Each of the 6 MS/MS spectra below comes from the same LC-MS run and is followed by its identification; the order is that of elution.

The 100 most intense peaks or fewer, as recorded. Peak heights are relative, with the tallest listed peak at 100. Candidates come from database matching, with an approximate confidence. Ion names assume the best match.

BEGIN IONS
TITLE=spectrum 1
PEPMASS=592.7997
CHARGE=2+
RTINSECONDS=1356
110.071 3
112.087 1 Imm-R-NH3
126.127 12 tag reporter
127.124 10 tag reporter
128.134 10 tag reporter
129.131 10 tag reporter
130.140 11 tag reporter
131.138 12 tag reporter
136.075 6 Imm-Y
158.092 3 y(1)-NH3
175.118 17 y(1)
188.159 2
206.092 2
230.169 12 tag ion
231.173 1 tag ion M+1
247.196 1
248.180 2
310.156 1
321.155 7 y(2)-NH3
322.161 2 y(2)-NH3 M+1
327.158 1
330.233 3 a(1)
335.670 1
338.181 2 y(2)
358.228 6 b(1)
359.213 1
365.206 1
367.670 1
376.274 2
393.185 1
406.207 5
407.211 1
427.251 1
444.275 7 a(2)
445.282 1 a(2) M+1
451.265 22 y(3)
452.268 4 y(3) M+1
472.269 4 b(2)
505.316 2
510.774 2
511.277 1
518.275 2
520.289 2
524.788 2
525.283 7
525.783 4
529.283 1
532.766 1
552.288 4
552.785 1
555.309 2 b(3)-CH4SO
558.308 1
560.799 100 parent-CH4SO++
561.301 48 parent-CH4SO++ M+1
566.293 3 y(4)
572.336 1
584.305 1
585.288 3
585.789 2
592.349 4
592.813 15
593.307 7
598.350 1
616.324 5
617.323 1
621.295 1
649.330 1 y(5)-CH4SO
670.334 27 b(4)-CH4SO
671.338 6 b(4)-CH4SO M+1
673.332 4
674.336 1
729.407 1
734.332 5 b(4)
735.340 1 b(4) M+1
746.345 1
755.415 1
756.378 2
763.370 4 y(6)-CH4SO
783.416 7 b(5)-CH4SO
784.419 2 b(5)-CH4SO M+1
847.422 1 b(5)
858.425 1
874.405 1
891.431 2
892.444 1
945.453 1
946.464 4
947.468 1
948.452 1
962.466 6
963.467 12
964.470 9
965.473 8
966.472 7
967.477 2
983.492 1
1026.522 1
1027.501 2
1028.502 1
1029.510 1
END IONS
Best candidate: [TMT6plex]-QNM[Oxidation]DIYR
Match probability: 99%
Alternative assignments: n/a
Calculated mass: 1183.5858 Da; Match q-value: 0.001; Precursor neutral mass: 1183.585 Da

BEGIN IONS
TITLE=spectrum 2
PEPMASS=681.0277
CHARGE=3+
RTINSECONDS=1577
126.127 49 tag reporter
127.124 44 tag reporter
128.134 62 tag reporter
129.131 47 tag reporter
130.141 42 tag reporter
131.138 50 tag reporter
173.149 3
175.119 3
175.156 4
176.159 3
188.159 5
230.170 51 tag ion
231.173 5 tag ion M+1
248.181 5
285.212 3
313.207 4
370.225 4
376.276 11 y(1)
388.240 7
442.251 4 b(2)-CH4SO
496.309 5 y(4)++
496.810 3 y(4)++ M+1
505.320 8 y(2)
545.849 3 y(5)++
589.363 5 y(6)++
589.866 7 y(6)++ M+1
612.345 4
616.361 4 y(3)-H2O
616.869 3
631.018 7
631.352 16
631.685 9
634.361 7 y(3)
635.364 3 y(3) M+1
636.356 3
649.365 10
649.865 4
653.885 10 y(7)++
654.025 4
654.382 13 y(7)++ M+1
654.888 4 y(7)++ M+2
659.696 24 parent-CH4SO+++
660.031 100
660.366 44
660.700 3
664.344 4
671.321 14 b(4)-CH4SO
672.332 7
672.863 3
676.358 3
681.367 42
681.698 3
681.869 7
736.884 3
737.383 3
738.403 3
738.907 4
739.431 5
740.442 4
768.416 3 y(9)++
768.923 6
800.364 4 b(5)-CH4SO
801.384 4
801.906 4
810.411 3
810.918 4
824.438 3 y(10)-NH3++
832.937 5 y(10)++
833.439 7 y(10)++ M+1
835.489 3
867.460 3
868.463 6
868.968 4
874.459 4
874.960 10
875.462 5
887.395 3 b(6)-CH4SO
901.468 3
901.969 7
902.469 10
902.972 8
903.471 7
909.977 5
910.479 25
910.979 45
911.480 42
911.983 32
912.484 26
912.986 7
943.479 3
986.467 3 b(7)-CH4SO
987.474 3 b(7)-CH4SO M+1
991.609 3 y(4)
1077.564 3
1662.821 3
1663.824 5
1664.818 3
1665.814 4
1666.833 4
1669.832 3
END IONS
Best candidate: [TMT6plex]-M[Oxidation]ENDESVK[TMT6plex]EEK[TMT6plex]
Match probability: 90%
Alternative assignments: n/a
Calculated mass: 2040.0654 Da; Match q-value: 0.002; Precursor neutral mass: 2040.061 Da

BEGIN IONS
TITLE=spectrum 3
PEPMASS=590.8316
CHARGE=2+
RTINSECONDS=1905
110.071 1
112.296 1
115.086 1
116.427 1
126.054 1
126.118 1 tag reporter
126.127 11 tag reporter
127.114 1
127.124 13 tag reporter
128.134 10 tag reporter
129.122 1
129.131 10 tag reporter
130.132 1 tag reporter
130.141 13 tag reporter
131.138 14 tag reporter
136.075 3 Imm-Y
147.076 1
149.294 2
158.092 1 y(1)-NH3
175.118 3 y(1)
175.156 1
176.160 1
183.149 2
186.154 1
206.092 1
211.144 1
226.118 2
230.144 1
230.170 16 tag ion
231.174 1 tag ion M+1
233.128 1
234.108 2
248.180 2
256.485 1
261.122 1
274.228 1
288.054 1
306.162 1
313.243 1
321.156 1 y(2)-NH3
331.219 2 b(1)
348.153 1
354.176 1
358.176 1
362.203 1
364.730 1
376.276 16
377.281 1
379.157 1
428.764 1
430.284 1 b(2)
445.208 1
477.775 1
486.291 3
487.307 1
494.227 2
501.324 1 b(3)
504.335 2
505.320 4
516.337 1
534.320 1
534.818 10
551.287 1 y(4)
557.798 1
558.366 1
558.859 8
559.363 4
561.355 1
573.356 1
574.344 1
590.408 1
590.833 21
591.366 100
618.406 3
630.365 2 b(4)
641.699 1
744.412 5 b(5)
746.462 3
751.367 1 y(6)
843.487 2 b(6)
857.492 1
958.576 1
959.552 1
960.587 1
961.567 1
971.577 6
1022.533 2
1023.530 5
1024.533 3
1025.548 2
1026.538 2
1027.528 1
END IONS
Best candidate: [TMT6plex]-TVAENVYR
Match probability: 99%
Alternative assignments: n/a
Calculated mass: 1179.6451 Da; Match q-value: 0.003; Precursor neutral mass: 1179.649 Da

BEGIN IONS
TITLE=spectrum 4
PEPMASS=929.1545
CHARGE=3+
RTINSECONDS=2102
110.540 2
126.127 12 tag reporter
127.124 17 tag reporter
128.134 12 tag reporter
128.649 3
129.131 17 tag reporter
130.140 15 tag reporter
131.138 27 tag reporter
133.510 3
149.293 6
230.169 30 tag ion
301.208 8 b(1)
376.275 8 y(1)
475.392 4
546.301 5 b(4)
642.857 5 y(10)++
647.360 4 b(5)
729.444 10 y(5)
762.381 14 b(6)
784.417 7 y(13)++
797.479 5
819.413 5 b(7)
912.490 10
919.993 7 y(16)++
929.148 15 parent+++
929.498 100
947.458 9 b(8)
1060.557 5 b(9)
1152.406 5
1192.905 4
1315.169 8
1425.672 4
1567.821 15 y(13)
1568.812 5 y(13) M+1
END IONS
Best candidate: [TMT6plex]-ASSATDGQLASPGENGEVRPGQAK[TMT6plex]
Match probability: 90%
Alternative assignments: n/a
Calculated mass: 2784.4408 Da; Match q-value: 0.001; Precursor neutral mass: 2784.442 Da

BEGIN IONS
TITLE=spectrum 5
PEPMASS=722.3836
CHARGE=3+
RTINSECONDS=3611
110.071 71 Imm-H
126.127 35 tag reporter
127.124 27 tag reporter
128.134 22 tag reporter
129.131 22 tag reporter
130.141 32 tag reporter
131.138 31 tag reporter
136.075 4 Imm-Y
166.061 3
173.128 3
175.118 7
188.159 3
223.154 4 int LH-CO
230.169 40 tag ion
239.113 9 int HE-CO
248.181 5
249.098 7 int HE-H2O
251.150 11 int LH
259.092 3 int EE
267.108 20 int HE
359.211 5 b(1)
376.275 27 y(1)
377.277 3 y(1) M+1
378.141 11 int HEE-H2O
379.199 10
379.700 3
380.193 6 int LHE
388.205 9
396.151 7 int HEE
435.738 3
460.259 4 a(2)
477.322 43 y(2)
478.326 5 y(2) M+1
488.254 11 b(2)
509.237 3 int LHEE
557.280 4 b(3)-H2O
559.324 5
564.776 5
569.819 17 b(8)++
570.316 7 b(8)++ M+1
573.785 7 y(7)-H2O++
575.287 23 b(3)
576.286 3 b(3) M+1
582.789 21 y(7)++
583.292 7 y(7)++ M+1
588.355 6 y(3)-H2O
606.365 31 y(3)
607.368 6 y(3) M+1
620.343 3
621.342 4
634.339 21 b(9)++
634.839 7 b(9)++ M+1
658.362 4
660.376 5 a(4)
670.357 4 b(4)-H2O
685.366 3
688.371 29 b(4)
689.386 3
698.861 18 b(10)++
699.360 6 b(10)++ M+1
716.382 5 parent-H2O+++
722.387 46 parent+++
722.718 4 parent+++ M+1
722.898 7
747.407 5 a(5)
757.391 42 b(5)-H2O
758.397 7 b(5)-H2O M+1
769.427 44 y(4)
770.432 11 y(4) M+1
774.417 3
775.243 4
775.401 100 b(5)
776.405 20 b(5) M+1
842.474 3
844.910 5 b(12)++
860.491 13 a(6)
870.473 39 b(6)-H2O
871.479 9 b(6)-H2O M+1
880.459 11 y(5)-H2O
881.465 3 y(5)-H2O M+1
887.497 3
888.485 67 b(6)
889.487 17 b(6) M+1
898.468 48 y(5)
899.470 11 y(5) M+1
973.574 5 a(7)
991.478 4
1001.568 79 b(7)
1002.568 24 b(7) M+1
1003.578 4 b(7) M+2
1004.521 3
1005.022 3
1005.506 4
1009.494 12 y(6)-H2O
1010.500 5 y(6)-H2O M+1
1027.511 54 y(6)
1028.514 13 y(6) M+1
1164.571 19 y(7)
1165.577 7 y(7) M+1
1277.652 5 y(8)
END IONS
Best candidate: [TMT6plex]-EESISILHEEYETK[TMT6plex]
Match probability: 99%
Alternative assignments: n/a
Calculated mass: 2164.1305 Da; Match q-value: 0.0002; Precursor neutral mass: 2164.129 Da

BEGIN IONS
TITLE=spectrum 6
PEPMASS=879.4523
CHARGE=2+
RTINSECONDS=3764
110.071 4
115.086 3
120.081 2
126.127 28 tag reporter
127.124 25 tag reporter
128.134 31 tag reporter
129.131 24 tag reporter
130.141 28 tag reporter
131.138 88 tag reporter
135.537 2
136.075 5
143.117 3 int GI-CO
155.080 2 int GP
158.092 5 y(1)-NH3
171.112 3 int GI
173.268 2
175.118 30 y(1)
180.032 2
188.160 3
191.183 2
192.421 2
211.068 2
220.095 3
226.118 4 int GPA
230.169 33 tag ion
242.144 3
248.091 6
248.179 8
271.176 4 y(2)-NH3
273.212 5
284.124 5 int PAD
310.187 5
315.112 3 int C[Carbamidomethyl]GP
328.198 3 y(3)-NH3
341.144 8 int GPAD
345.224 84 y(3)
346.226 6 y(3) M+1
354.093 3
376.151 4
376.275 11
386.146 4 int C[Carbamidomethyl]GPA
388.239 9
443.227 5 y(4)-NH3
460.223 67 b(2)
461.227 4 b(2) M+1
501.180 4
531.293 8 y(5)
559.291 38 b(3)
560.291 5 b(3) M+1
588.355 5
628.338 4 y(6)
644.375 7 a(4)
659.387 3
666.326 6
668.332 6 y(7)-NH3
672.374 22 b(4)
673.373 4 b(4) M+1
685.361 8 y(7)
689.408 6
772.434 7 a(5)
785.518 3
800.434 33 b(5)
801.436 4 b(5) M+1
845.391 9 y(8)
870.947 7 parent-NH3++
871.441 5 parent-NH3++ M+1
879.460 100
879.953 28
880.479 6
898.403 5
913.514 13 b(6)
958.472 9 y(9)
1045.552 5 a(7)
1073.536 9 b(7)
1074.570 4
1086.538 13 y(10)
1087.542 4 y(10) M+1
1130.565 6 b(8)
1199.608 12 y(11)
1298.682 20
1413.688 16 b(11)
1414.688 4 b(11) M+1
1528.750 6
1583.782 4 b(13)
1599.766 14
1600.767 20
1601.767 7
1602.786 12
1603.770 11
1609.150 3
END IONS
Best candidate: [TMT6plex]-DDVIQIC[Carbamidomethyl]GPADGIR
Match probability: 99%
Alternative assignments: n/a
Calculated mass: 1756.8981 Da; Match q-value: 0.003; Precursor neutral mass: 1756.890 Da

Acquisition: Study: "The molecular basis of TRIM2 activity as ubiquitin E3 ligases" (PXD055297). Organisms in this study: Homo sapiens and Mus musculus. Peptides were generated by digestion with trypsin. Frag. method: HCD.